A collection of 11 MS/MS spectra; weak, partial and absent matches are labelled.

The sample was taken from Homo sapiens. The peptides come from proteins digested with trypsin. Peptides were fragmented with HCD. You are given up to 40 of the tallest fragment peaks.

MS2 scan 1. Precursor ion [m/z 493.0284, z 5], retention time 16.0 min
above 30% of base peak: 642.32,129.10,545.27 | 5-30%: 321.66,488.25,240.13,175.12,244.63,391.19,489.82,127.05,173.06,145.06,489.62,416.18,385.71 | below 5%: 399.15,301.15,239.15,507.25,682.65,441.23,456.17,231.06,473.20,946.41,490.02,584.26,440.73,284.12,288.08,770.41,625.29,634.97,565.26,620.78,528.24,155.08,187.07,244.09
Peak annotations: int(GS-18) (127.05), int(GS) (145.06), int(PG) (155.08), int(GD) (173.06), y1 (175.12), int(GE) (187.07), int(DD) (231.06), int(DQ) (244.09), y4(2+) (244.63), b3-17 (284.12), int(GDD) (288.08), b3 (301.15), y6(2+) (321.66), y7(2+) (385.71), y3 (391.19), b4-17 (399.15), b4 (416.18), y8-18(2+) (440.73), y8-17(2+) (441.23), b5-17 (456.17), b5 (473.20), y4 (488.25), prec-17(5+) (489.62), prec-17(5+) 13C (489.82), prec-17(5+) 13C2 (490.02), y9(2+) (507.25), y5-17 (528.24), y5 (545.27), y11-17(2+) (620.78), y6-17 (625.29), y6 (642.32), y19(3+) (682.65), y7 (770.41)
Best hit: KGDDGSGEKSKDQ[Deamidated]DDQKPGPSER (confidence 0.50) / KGDDGSGEKSKDQDDQ[Deamidated]KPGPSER (confidence 0.20) / KGDDGSGEKSKDQDDQKPGPSER picked at isotope +1 (confidence 0.15)

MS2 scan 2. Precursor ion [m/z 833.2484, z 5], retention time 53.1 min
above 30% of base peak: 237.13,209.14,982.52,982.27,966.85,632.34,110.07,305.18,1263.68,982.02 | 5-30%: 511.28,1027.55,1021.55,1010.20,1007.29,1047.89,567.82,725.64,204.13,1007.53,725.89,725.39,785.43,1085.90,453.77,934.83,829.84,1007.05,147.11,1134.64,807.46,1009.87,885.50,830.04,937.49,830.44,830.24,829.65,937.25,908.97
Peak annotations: immonium H (110.07), y1 (147.11), y2 (204.13), a2 (209.14), b2 (237.13), y3 (305.18), b8(2+) (453.77), b9(2+) (511.28), b10(2+) (567.82), b11(2+) (632.34), b7 (807.46), prec-17(5+) (829.65), prec-17(5+) 13C (829.84), y8 (885.50), y25(3+) (966.85), b9 (1021.55), y28(3+) (1085.90), b10 (1134.64), b11 (1263.68)
Best hit: HVPRAVFVDLEPTVIDEVRTGTYRQLFHPEQLITGK picked at isotope +1 (confidence 0.75) / HVPRAVFVDLEPTVIDEVRTGTYRQ[Deamidated]LFHPEQLITGK (confidence 0.15)

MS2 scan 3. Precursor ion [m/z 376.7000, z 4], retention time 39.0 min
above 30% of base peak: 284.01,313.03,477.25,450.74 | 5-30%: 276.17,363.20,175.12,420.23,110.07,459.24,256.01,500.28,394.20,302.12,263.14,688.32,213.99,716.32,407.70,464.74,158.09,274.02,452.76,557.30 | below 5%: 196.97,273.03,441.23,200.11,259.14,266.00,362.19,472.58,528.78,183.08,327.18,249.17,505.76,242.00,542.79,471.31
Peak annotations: y1-17 (158.09), y1 (175.12), y2-17 (259.14), y2 (276.17), y3 (363.20), y4 (420.23), y5-18 (459.24), y5 (477.25), b6 (716.32)
Best hit: [Carbamyl]-SDIDEIVLVGGSTR (confidence 0.90)
Chemical formula: C62H106N18O25 | Matched intensity: 29%

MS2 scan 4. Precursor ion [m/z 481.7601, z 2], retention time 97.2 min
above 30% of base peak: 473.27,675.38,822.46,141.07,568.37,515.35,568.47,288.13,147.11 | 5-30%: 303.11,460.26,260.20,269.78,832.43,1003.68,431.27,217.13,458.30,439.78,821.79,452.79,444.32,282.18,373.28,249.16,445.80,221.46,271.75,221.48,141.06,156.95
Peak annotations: b1 (141.07), y1 (147.11), y2 (260.20), b2 (288.13), int(C[Carbamidomethyl]AA) (303.11), y3 (373.28), y4 (444.32), y5 (515.35), y6 (675.38), y7 (822.46)
Best hit: [Carbamyl]-PFC[Carbamidomethyl]AALLK (confidence 0.99)
Chemical formula: C44H71N11O11S | Matched intensity: 50%

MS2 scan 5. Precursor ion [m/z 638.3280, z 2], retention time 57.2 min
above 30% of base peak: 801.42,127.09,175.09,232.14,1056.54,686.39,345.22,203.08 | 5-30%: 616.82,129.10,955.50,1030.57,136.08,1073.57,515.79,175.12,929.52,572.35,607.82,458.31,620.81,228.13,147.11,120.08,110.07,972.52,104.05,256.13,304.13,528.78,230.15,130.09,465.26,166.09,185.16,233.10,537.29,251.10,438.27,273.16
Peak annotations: immonium M (104.05), y1 (175.12), int(NL) (228.13), int(TK) (230.15), y2 (232.14), int(MT) (233.10), y3 (345.22), y4 (458.31), y8(2+) (465.26), y9(2+) (515.79), y5 (572.35), y6 (686.39), y7 (801.42), y8 (929.52), y9 (1030.57)
Best hit: [Carbamyl]-AMTKDNNLLGR (confidence 0.95)
Chemical formula: C51H90N18O18S | Matched intensity: 43%

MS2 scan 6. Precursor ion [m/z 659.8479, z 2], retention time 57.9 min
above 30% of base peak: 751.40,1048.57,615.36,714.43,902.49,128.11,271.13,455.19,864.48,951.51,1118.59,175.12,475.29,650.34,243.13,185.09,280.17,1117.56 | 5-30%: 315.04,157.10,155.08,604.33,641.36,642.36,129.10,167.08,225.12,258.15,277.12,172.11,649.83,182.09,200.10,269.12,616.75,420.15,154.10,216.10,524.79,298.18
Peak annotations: a1 (128.11), y1-18 (129.10), a2 (243.13), y2-17 (258.15), b2 (271.13), int(PSI-18) (280.17), int(PSI) (298.18), y4 (475.29), y9(2+) (524.79), y5 (604.33), y6 (751.40), y7 (864.48), y8 (951.51), y9 (1048.57)
Best hit: [Acetyl]-LDPSIFESLQK (confidence 0.99)
Chemical formula: C60H95N13O20 | Matched intensity: 44%

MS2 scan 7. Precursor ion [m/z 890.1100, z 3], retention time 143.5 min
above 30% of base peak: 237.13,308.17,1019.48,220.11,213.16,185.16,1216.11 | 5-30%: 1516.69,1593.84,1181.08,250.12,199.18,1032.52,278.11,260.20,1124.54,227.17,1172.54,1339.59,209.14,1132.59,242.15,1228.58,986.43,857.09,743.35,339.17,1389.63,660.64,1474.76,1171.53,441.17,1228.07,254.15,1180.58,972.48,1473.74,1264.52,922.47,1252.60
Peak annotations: a2 (209.14), b2 (237.13), y2 (260.20), b3 (308.17), y20(2+) (1180.58), y20(2+) 13C (1181.08), y21(2+) (1216.11), b22-17(2+) (1252.60), b12-17 (1389.63)
Best hit: VHAIQC[Carbamidomethyl]DVRDPDMVQNTVSELIK picked at isotope +1 (confidence 0.55)

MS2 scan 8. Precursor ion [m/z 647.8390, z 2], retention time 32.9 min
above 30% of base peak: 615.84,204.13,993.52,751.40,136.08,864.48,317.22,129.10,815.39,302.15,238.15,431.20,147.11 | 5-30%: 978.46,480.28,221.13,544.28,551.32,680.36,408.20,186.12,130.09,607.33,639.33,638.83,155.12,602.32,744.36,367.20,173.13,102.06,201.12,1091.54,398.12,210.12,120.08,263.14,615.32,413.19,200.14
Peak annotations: immonium E (102.06), y1-18 (129.10), y1-17 (130.09), immonium Y (136.08), y1 (147.11), y2-18 (186.12), y2 (204.13), b2 (302.15), y3 (317.22), y7-18(2+) (367.20), b7(2+) (408.20), b3-18 (413.19), b3 (431.20), y4 (480.28), b4 (544.28), y5 (551.32), b5 (615.32), prec-18(2+) (638.83), prec-18(2+) 13C (639.33), y6 (680.36), b6 (744.36), y7 (751.40), b7 (815.39), y8 (864.48), b8 (978.46), y9 (993.52), b9 (1091.54)
Best hit: [Acetyl]-MKEIAEAYLGK (confidence 0.99)
Chemical formula: C58H95N13O18S | Matched intensity: 74%

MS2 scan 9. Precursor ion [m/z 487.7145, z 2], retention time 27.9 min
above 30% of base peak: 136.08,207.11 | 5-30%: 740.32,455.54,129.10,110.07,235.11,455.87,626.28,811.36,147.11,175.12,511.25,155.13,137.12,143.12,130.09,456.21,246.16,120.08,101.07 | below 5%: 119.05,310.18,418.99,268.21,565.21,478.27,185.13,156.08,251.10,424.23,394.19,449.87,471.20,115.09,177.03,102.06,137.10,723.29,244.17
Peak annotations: y1-18 (129.10), y1-17 (130.09), immonium Y (136.08), y1 (147.11), a2 (207.11), b2 (235.11), y2 (310.18), y4 (511.25), y5 (626.28), y6-17 (723.29), y6 (740.32), y7 (811.36)
Best hit: YANN[Deamidated]SNYK (confidence 0.95)
Chemical formula: C42H59N11O16 | Matched intensity: 62%

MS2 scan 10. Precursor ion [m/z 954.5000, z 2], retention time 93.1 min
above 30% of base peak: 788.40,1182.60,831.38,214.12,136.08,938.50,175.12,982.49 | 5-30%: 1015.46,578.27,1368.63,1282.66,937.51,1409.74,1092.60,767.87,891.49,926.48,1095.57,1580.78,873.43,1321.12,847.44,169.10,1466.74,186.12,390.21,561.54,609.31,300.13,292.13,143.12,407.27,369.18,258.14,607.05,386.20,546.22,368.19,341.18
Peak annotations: y1 (175.12), a2 (186.12), b2 (214.12), int(AVS) (258.14), int(NGGA) (300.13), y4 (390.21), y6 (578.27), b7-17 (609.31), y8 (788.40), y18(2+) (847.44), y10 (982.49), y11 (1095.57), y12 (1182.60), y15 (1409.74), y16 (1466.74), y17 (1580.78)
Best hit: VNINGGAVSLGHPIGMSGAR picked at isotope +1 (confidence 0.90)
Chemical formula: C80H135N27O25S | Matched intensity: 53%

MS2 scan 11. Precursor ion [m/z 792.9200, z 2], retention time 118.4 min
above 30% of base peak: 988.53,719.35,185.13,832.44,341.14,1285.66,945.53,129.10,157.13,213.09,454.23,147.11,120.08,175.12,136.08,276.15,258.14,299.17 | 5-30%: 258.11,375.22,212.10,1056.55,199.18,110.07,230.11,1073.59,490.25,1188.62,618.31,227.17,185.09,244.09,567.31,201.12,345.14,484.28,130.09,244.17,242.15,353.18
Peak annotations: y1-18 (129.10), y1-17 (130.09), y1 (147.11), a2 (157.13), int(PD-28) (185.09), b2 (185.13), int(LL-28) (199.18), int(NP) (212.10), int(PD) (213.09), int(LL) (227.17), int(TQ) (230.11), int(QL) (242.15), int(DQ) (244.09), y2-18 (258.14), y2 (276.15), b3 (299.17), int(PDQ) (341.14), int(TQD) (345.14), y3 (375.22), int(PDQL) (454.23), y4 (490.25), int(PDQLL) (567.31), y5 (618.31), y6 (719.35), y7 (832.44), y8 (945.53), y9-17 (1056.55), y9 (1073.59), y10 (1188.62), y11 (1285.66)
Best hit: IANPDQLLTQDVEK picked at isotope +1 (confidence 0.90)
Chemical formula: C68H114N18O25 | Matched intensity: 77%